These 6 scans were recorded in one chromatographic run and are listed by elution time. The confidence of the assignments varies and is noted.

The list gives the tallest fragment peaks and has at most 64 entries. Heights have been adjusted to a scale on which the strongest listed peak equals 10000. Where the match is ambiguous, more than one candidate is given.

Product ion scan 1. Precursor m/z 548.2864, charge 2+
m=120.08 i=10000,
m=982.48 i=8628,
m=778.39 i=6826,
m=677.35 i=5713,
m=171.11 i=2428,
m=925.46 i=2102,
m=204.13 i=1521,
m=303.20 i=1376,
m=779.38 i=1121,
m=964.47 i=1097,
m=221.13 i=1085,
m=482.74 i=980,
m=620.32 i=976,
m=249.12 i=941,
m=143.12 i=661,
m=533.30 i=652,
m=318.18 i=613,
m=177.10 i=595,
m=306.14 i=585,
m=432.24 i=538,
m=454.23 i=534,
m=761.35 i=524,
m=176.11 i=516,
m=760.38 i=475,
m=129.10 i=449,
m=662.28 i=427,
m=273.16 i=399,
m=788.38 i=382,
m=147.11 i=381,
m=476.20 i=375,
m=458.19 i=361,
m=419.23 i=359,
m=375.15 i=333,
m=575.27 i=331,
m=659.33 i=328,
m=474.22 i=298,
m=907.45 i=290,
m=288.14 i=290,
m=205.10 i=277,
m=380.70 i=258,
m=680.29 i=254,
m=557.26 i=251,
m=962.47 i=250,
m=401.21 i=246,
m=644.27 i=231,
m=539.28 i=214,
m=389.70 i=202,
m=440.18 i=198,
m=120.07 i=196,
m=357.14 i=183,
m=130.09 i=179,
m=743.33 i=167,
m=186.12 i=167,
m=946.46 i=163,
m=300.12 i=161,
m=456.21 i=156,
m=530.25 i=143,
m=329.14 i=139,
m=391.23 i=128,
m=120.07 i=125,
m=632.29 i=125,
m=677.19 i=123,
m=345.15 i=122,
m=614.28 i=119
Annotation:
- y1 +K, 147.11
- y2 +G, 204.13
- y3 +V, 303.20
- y4 +E, 432.24
- y5 +T, 533.30
- y6 +S, 620.32
- y7 +G, 677.35
- y8 +T, 778.39
- y8^2, 389.70
- y9 +F, 925.46
- y10 +G, 982.48
- b2 +IG, 171.11
- b3 +F, 318.18
- b4 +T, 419.23
- y1-H2O, 129.10
- y1-NH3, 130.09
- y2-H2O, 186.12
- y8-H2O, 760.38
- y8-H2O^2, 380.70
- y9-H2O, 907.45
- y9-H2O^2, 454.23
- y10-H2O, 964.47
- y10-H2O^2, 482.74
- b4-H2O, 401.21
- a2, 143.12
- a4, 391.23
- internal-GF-CO, 177.10
- internal-GF, 205.10
- internal-FT-CO, 221.13
- internal-FT, 249.12
- internal-GFT-H2O, 288.14
- internal-GFT, 306.14
- internal-GSTE, 375.15
- imm(F), 120.08
Peptide call: IGFTGSTEVGK
Certainty: 99%

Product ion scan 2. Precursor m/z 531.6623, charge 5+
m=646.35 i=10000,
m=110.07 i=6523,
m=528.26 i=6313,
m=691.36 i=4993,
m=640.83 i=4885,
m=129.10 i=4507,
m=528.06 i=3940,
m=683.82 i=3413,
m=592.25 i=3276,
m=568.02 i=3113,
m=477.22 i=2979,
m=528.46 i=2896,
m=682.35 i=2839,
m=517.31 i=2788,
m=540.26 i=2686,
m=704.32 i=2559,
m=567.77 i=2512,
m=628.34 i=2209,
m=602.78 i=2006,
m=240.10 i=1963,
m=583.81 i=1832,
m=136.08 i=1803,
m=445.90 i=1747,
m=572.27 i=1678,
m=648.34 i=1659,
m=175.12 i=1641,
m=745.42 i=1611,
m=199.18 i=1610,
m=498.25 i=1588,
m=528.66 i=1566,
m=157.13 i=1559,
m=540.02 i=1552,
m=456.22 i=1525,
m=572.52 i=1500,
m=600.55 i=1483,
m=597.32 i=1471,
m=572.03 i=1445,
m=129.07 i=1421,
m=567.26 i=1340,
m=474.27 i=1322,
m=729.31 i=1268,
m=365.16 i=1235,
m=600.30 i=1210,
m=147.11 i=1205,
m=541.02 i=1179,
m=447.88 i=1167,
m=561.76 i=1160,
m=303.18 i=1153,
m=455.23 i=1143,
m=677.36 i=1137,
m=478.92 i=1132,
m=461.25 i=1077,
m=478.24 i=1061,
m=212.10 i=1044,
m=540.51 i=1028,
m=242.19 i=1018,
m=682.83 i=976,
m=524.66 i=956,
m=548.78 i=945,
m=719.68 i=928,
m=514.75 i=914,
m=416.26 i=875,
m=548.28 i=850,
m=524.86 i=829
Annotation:
- y1 +R, 175.12
- y4 +AAC(+57.02), 477.22
- y5 +D, 592.25
- y6 +H, 729.31
- y6^2, 365.16
- y9^2 +LYQ, 567.26
- y10^2 +A, 602.78
- y11^3 +H, 447.88
- y18^3, 719.68
- b2-NH3, 240.10
- b6-H2O, 682.35
- b9-H2O^2, 548.28
- b9-NH3^2, 548.78
- b11-H2O^2, 648.34
- prec-H2O^5, 528.06
- prec-NH3^5, 528.26
- imm(H), 110.07
- imm(Y), 136.08
- prec-NH3^5 13C, 528.46
- prec-NH3^5 13C2, 528.66
Peptide call: QQLQTTRQELSHALYQHDAAC(+57.02)R
Certainty: 90%

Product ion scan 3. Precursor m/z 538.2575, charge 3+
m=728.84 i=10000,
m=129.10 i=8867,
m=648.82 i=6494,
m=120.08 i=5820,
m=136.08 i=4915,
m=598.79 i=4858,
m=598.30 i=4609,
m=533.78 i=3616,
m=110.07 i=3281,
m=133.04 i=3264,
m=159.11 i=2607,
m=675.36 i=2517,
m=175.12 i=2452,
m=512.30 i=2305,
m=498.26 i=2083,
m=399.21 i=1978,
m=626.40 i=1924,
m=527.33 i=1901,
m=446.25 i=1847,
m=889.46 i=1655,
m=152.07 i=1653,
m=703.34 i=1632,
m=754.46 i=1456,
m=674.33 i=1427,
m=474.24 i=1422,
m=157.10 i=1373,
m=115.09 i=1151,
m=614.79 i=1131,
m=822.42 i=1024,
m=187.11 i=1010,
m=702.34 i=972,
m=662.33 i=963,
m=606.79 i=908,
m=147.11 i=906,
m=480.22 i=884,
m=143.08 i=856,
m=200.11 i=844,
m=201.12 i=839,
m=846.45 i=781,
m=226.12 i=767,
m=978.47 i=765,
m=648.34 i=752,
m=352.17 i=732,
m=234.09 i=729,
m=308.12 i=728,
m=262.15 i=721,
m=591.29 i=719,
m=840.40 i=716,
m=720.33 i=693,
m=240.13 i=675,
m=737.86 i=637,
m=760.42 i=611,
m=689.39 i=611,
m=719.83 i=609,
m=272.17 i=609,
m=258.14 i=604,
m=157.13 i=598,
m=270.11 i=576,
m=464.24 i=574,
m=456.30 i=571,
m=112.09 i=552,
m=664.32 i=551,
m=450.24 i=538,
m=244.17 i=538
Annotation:
- y1 +R, 175.12
- y8^2, 498.26
- y9^2 +A, 533.78
- y10^2 +E, 598.30
- y11^2 +T, 648.82
- y12^2 +C(+57.02), 728.84
- b2 +GV, 157.10
- b13^2, 719.83
- y12-NH3^2, 720.33
- a2, 129.10
- imm(R-NH3), 112.09
- imm(C(cam)), 133.04
- imm(Y), 136.08
- y10^2 13C, 598.79
Peptide call: GVC(+57.02)TEAGMYALRER
Certainty: 90%

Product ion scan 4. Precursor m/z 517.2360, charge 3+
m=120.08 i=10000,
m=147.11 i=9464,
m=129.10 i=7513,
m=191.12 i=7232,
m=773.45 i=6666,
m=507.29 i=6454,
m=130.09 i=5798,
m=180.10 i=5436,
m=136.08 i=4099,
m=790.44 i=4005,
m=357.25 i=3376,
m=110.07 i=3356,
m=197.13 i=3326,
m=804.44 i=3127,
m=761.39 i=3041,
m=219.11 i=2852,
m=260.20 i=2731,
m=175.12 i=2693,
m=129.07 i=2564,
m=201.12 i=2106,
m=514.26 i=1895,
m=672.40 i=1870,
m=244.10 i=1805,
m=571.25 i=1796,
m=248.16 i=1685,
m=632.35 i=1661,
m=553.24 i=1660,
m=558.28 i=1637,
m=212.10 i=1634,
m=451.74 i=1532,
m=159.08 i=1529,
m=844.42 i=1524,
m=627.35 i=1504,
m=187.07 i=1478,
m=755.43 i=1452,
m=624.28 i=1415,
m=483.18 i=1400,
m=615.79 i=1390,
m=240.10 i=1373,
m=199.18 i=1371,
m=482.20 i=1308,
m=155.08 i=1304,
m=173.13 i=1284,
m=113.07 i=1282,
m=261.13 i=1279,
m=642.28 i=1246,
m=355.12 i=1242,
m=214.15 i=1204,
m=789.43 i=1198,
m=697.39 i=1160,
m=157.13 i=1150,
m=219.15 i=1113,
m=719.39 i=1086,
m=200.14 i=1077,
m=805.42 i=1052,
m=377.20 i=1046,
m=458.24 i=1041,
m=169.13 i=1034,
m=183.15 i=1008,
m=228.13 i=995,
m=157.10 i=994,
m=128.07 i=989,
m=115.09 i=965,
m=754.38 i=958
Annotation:
- y1 +K, 147.11
- y2 +L, 260.20
- y3 +P, 357.25
- y5 +M(+15.99)Q, 632.35
- y6 +E, 761.39
- b6, 571.25
- b7 +A, 642.28
- y1-H2O, 129.10
- y1-NH3, 130.09
- y6-CH4SO, 697.39
- y7-CH4SO, 844.42
- b2-NH3, 240.10
- b3-NH3, 355.12
- b5-H2O, 482.20
- b5-NH3, 483.18
- b6-H2O, 553.24
- b7-H2O, 624.28
- internal-DGA, 244.10
Peptide call: QQDGAAAM(+15.99)EM(+15.99)QPLK
Certainty: 99%

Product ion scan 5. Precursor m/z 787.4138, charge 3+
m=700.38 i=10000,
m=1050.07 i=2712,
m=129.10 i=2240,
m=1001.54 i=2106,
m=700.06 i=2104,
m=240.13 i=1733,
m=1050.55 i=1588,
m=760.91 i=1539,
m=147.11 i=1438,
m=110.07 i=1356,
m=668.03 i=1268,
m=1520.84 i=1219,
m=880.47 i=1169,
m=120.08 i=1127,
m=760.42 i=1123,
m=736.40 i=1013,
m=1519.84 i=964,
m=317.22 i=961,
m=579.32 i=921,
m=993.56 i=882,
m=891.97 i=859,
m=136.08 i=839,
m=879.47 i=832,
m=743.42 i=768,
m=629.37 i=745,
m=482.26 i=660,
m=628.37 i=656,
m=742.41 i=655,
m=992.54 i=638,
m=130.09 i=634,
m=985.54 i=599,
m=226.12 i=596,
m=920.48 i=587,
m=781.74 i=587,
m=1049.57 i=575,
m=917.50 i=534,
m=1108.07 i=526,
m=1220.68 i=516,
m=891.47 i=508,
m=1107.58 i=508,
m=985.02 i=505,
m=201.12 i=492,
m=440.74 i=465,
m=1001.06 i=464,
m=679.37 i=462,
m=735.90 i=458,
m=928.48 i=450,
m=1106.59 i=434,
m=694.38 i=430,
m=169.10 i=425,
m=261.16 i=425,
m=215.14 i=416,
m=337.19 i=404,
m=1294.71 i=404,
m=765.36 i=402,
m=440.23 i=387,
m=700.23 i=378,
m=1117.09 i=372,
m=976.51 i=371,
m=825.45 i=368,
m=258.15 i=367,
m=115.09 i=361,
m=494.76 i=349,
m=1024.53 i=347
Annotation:
- y1 +K, 147.11
- y2 +N, 261.16
- b17^2, 928.48
- b18^2 +L, 985.02
- b19^2 +M, 1050.55
- b20^2 +N, 1107.58
- y1-H2O, 129.10
- y1-NH3, 130.09
- y8-H2O, 920.48
- y20-NH3^2, 1108.07
- b2-NH3, 169.10
- b18-NH3^2, 976.51
- prec-NH3^3, 781.74
- imm(F), 120.08
Peptide call: KGQLNADEISLRPAQSFLMNK
Certainty: 40%

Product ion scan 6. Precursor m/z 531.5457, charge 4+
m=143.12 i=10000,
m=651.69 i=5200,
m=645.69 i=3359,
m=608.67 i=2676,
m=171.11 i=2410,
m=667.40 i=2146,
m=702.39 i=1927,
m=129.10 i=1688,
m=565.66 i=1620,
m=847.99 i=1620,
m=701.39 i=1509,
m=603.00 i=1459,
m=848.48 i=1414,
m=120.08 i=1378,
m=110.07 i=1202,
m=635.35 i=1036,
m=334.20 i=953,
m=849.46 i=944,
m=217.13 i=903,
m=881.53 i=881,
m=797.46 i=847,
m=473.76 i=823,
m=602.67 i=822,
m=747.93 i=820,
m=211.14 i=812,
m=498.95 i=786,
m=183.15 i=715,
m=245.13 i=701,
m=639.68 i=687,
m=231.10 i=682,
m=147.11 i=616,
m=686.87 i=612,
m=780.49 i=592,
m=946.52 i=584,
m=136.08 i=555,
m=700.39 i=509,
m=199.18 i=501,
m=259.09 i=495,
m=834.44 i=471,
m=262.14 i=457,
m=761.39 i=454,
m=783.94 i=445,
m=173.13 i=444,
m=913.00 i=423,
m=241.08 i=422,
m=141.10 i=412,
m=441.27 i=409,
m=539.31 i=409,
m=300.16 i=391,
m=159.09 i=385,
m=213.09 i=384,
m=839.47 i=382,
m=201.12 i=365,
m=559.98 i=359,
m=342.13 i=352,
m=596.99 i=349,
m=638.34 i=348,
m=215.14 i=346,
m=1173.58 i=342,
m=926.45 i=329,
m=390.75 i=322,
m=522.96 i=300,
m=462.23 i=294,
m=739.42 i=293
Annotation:
- y1 +K, 147.11
- y5, 667.40
- y5^2, 334.20
- y6 +L, 780.49
- y6^2, 390.75
- y7 +T, 881.53
- y7^2, 441.27
- y12^2, 747.93
- y12^3, 498.95
- y13^2 +V, 797.46
- y14^2 +T, 847.99
- y14^3, 565.66
- y15^3 +E, 608.67
- y16^3 +E, 651.69
- b2 +GL, 171.11
- y1-H2O, 129.10
- y14-NH3^2, 839.47
- a2, 143.12
- internal-TV-CO, 173.13
- internal-TV, 201.12
- internal-ET-H2O, 213.09
- internal-TL, 215.14
- internal-ET, 231.10
- internal-EE-H2O, 241.08
- internal-EE, 259.09
- imm(H), 110.07
Peptide call: GLEETVSRELQTLHNLRK
Certainty: 99%

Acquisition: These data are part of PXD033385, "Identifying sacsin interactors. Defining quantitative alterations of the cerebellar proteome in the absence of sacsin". Organisms in this study: Homo sapiens and Mus musculus. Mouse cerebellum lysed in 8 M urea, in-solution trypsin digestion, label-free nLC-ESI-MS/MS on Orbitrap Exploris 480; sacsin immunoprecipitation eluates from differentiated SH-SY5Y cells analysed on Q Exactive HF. Sample details: strain: C57BL/6; material: cerebellum; genotype: wild type; extract: whole tissue lysate (8 M urea); method: Orbitrap Exploris 480. Digestion enzyme: trypsin. The peptide ions were fragmented by HCD.